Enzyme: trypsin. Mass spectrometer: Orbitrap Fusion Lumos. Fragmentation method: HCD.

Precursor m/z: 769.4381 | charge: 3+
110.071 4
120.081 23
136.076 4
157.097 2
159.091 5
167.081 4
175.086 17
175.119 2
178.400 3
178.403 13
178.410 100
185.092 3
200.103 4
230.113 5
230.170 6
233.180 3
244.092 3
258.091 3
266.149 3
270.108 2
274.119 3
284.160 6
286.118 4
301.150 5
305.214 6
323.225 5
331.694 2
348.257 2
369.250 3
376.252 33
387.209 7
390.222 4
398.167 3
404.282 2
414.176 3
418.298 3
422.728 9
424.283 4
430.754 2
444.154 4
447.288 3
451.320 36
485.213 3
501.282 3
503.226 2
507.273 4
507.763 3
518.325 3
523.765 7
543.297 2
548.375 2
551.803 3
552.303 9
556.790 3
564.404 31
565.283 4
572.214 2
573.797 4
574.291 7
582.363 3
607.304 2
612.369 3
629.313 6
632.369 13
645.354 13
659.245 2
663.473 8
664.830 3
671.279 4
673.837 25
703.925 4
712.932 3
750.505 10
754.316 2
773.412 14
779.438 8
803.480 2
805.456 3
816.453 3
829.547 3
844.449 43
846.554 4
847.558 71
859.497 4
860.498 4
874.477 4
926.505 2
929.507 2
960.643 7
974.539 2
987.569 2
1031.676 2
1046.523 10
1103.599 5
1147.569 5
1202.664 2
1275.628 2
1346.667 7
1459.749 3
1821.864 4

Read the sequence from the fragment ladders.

The precursor appears at m/z 769.4381 with charge 3+; its neutral mass is 2305.292 Da.

y ions in order from the C-terminus, measured from water plus a proton (19.018):
y1 451.320: +432.302 = K(+304.21)
y2 564.404: +113.084 = L/I
y3 663.473: +99.069 = V
y4 750.505: +87.032 = S
y5 847.558: +97.053 = P
y6 960.643: +113.085 = L/I
y7 1031.676: +71.033 = A
Last y -> MH+ (whole peptide): 1274.62 = a gap of unknown composition

With a proton (1.007) as the starting point, the b ladder from the N-terminus reads:
b1 376.252: +375.245 = A with the terminal +304.21
b? 645.354: +269.102 = a gap of unknown composition
b? 773.412: +128.058 = Q
b? 844.449: +71.037 = A
b? 1046.523: +202.074 = a gap (could be A + M, or D + S, in either order)
b? 1147.569: +101.046 = T
b? 1275.628: +128.059 = Q
b? 1346.667: +71.039 = A
b? 1459.749: +113.082 = L/I

Partial sequence: [TMTpro]-A<gap 269.102>QA<gap 202.074>TQALPSVLK[TMTpro]. L stands for leucine or isoleucine, which have the same mass.

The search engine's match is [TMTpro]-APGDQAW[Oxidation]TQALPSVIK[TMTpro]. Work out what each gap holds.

269.102: PGD, 269.101 by calculation
202.074: W[Oxidation], 202.074 by calculation
The peptide's calculated mass is 2305.293 Da.

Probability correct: 90%
Annotation: int PS-28 157.097; W immonium 159.091; int PS-18 167.081; int PS 185.092; int QA 200.103; int TQ 230.113; int DQ 244.092; int PSV-18 266.149; int PGD 270.108; int AW[Oxidation] 274.119; int PSV 284.160; int TQA 301.150; cleaved tag 305.214; a1 348.257; b1 376.252; int PGDQ 398.167; y5(2+) 424.283; y1 451.320; int QAW[Oxidation]T 503.226; y2 564.404; b4 645.354; y3 663.473; int PGDQAW[Oxidation] 671.279; y4 750.505; b5 773.412; a6 816.453; y5-18 829.547; b6 844.449; y5 847.558; y6 960.643; y7 1031.676; b7 1046.523; b8 1147.569; b9 1275.628; b10 1346.667; b11 1459.749